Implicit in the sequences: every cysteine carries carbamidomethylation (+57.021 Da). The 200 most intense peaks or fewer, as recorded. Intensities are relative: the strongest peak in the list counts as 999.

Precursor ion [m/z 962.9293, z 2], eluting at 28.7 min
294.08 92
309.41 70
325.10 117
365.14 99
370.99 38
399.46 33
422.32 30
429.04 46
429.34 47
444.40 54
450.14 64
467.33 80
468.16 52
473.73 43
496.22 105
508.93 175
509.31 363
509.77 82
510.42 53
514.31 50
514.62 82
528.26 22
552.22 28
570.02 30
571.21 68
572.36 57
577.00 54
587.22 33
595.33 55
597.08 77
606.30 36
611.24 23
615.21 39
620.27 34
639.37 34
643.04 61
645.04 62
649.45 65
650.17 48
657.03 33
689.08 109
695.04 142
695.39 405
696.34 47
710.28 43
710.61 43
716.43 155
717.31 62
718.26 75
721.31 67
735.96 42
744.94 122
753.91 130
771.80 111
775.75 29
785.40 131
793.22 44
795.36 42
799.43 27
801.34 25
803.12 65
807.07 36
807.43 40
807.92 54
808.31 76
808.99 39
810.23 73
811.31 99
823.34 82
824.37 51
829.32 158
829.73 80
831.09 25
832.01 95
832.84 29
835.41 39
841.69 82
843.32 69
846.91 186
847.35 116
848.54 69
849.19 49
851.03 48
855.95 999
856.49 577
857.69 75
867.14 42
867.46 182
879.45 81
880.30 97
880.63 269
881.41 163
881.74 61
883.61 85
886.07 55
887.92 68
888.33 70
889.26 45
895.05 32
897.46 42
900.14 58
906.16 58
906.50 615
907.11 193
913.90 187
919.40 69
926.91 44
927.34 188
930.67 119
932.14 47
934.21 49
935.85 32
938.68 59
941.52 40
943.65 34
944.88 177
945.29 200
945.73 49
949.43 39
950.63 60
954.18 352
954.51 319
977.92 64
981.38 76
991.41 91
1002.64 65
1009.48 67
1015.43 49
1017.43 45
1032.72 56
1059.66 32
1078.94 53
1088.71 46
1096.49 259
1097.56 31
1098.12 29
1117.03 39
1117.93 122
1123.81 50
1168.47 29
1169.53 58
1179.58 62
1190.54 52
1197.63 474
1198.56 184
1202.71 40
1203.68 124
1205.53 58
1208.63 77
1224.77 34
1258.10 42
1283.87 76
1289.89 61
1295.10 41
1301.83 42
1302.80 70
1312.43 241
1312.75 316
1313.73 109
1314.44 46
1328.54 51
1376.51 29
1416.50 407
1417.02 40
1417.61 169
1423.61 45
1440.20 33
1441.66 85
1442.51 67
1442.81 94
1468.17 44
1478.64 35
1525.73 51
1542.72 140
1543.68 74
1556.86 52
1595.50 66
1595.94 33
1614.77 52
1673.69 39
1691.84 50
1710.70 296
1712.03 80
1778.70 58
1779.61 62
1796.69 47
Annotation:
422.32	y4
509.31	y5 +S
695.39	y7 +AD
823.34	y8 +K
880.63	y9 +G
1009.48	y10 +E
1096.49	y11 +S
1197.63	y12 +T
1312.75	y13 +D
1441.66	y14 +E
1542.72	y15 +T
771.80	y15++
1710.70	y17 +PA
855.95	y17++
906.50	y18++ +T
829.32	b8
1416.50	b14
1691.84	b17 +SST
1778.70	b18 +S
606.30	y6-H2O
991.41	y10-H2O
1179.58	y12-H2O
1423.61	y14-H2O
294.08	b3-H2O
365.14	b4-H2O
595.33	b6-H2O
710.28	b7-H2O
811.31	b8-H2O
1673.69	b17-H2O
801.34	a8
954.18	parent-H2O++
696.34	y7 iso1
824.37	y8 iso1
1097.56	y11 iso1
1198.56	y12 iso1
1313.73	y13 iso1
1442.51	y14 iso1
1543.68	y15 iso1
1779.61	b18 iso1
Possible sequences:
1. (ac)-ATPATEDTSEGKADSSTSK: 0.99
Elemental formula: C76H125N21O37 | Calculated mass: 1923.8545 Da | Precursor mass error: -5.4 ppm | Intensity explained: 39% | From protein: MPN domain-containing protein (AB1Y20_014962, A0AB34JZB1) | Location: 23-41 | Organism: Prymnesium parvum | Observed mass: 1923.844 Da | Order taken from the database: P3-A4, A13-D14, S16-T17

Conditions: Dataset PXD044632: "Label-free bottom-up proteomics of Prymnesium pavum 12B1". Source species: Prymnesium parvum. Cleaved with trypsin. Recorded with CID fragmentation (instrument: Orbitrap Fusion). The fragment scans are low resolution (about ±0.5 m/z).